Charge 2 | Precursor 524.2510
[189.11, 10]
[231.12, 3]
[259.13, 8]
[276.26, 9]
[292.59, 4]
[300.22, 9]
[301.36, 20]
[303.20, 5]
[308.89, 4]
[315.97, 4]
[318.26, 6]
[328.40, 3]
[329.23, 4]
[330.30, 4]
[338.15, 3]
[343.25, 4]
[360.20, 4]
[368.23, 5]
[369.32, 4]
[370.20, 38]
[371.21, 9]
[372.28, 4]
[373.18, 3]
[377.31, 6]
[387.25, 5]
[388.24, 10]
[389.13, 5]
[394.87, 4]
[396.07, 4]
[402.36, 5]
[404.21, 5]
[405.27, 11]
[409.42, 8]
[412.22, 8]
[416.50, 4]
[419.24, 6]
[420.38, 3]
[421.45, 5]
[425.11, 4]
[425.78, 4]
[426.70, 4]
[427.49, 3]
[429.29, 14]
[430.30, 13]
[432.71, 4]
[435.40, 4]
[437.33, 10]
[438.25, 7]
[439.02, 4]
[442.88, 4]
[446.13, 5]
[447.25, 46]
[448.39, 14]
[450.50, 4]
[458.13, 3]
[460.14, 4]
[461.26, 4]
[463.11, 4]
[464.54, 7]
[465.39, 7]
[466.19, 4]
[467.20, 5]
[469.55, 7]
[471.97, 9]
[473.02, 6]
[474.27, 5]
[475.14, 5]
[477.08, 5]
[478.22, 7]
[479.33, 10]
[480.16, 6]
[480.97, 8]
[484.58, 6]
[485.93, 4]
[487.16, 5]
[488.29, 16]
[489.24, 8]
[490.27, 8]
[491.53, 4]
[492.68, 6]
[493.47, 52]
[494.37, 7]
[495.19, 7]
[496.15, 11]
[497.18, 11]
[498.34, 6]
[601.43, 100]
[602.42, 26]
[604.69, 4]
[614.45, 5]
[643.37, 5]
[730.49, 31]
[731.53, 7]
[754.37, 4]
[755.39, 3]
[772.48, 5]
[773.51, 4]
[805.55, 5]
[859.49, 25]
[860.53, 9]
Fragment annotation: 276.26 (y2), 405.27 (y3), 601.43 (y5), 301.36 (y5²⁺), 730.49 (y6), 859.49 (y7), 189.11 (b2), 318.26 (b3), 447.25 (b4), 643.37 (b6), 772.48 (b7), 259.13 (y2-NH3), 387.25 (y3-H2O), 388.24 (y3-NH3), 300.22 (b3-H2O), 429.29 (b4-H2O), 754.37 (b7-H2O), 448.39 (b4 iso1), 602.42 (y5 iso1), 731.53 (y6 iso1), 860.53 (y7 iso1)
Candidate: TSEEPVETR [98%]
Mods: none | Molecular formula: C42H70N12O19 | Mass error: -0.5 ppm | Explained intensity: 42% | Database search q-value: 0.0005 | From protein: Uncharacterized protein (TCDM_02643, V5BQQ6) | Taxon: Trypanosoma cruzi | Precursor neutral mass: 1046.487 Da

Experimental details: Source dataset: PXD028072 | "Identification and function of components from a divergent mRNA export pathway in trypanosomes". This one is from Trypanosoma cruzi Dm28c. Sample conditions: strain: Dm28c; treatment: pull-down bait TceIF4AIII. The protease used was trypsin. Mass spectrometer: LTQ Orbitrap XL ETD. Fragments were measured at unit resolution, so match them within 0.5 m/z.